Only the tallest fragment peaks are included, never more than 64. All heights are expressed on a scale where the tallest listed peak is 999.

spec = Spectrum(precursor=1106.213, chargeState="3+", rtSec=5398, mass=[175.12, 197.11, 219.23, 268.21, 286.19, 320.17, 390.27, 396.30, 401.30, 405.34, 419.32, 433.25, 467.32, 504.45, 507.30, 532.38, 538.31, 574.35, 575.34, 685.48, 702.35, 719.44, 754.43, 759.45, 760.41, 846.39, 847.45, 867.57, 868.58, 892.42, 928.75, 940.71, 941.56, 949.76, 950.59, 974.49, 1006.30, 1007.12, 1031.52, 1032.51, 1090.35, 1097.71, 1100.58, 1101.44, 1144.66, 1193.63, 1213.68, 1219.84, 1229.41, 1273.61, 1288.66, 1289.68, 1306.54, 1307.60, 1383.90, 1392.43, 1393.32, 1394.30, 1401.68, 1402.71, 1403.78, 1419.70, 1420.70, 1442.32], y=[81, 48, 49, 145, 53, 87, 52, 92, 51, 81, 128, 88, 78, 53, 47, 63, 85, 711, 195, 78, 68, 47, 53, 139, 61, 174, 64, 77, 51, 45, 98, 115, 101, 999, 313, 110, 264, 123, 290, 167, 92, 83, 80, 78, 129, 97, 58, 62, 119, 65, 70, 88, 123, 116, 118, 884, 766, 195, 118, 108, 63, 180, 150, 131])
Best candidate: SSSLNSTDSGSGLLLPGLQAASELGQSGQPSSQR [probable]
Mods: none | Chemical formula: C135H226N42O55 | Explained intensity: 49% | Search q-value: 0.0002 | Precursor neutral mass: 3315.617 Da | Stretches of unproven order: S1-S9, G10-L13, P16-S22, P30-S31, S32-R34
Fragment ions:
175.12 y1 or b2
286.19 y2-17
390.27 y3
574.35 y5
575.34 y5 iso1
702.35 y6
759.45 y7
760.41 y7 iso1
846.39 y8
847.45 y8 iso1
940.71 y19-18^2+
949.76 y19^2+
974.49 y9
1006.30 y20^2+
1031.52 y10
1032.51 y10 iso1
1100.58 p-18^3+
1144.66 y11
1193.63 b13
1219.84 y25^2+
1273.61 y12
1288.66 b14-18
1289.68 b14-17
1306.54 b14
1307.60 b14 iso1
1401.68 b15-18
1419.70 b15

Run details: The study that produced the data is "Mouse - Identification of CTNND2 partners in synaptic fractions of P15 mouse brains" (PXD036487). Biological source: Mus musculus. Recorded for this sample: strain: Swiss; material: brain synaptic membrane fraction; time: postnatal day 15. Digestion of the proteins employed trypsin. Peptides were fragmented with HCD and the spectra were recorded on Orbitrap Fusion. Fragment m/z values are accurate only to about 0.5.